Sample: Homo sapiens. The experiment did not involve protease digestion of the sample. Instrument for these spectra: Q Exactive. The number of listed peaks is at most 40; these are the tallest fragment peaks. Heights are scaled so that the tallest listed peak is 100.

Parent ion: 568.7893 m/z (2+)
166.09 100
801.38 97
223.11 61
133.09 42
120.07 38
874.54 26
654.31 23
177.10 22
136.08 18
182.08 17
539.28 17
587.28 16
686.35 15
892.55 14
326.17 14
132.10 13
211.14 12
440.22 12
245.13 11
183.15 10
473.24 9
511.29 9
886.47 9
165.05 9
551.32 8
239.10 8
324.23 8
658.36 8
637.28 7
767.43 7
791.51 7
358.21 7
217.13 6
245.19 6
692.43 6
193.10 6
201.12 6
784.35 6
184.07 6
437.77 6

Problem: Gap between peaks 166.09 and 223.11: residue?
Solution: The residue matching the gap of 57.02 is glycine (G), residue mass 57.02.

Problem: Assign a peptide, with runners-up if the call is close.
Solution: FPLDNVDIGF - 0.99

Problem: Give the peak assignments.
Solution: [(166.09, "y1"), (183.15, "int(PL-28)"), (211.14, "int(PL)"), (217.13, "a2"), (223.11, "y2"), (245.13, "b2"), (326.17, "int(PLD)"), (358.21, "b3"), (440.22, "int(PLDN)"), (473.24, "b4"), (539.28, "int(PLDNV)"), (587.28, "b5"), (654.31, "int(PLDNVD)"), (658.36, "a6"), (686.35, "b6"), (784.35, "b7-17"), (801.38, "b7")]

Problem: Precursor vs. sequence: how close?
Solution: That is an error of +8.0 ppm, since the calculated m/z is 568.7848.